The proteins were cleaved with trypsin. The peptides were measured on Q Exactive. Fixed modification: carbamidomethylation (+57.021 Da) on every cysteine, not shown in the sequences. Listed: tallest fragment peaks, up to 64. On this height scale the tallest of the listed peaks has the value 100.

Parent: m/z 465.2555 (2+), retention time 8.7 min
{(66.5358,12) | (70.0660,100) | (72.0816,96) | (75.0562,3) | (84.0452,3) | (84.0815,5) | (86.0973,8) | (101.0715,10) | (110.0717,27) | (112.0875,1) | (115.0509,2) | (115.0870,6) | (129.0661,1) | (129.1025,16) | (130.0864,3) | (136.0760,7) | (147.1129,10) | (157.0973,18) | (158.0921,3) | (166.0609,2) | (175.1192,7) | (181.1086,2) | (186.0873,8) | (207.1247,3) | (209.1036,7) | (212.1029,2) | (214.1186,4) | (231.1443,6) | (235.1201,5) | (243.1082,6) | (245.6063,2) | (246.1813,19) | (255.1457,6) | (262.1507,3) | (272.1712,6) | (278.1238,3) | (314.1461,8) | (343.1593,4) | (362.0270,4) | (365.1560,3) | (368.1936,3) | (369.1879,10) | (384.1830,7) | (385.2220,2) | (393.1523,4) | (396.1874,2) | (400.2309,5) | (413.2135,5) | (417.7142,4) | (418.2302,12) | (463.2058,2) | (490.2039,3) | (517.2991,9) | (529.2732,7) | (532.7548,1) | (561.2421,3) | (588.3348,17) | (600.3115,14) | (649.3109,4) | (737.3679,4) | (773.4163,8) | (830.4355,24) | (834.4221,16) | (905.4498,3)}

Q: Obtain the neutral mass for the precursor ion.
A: 928.496 Da, which is the difference m/z − 1.00728 multiplied by 2.

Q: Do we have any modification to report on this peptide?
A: Nope.

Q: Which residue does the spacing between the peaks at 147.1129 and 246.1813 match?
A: gap=99.0684; residue=valine (V); residue mass=99.0684

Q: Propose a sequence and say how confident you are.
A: VGGQAVGDVK
Match confidence: 0.99

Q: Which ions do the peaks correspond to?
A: y1 (147.11) | y2 (246.18) | y4 (418.23) | y5 (517.30) | y6 (588.33) | y8 (773.42) | y9 (830.44) | b2 (157.10) | b3 (214.12) | b5 (413.21) | y1-NH3 (130.09) | b5-NH3 (396.19) | a2 (129.10) | a5 (385.22) | internal-GGQ (243.11) | internal-GGQA (314.15) | internal-AVGD (343.16) | imm. V (72.08) | imm. Q-NH3 (84.05) | imm. K-NH3 (84.08) | imm. Q (101.07)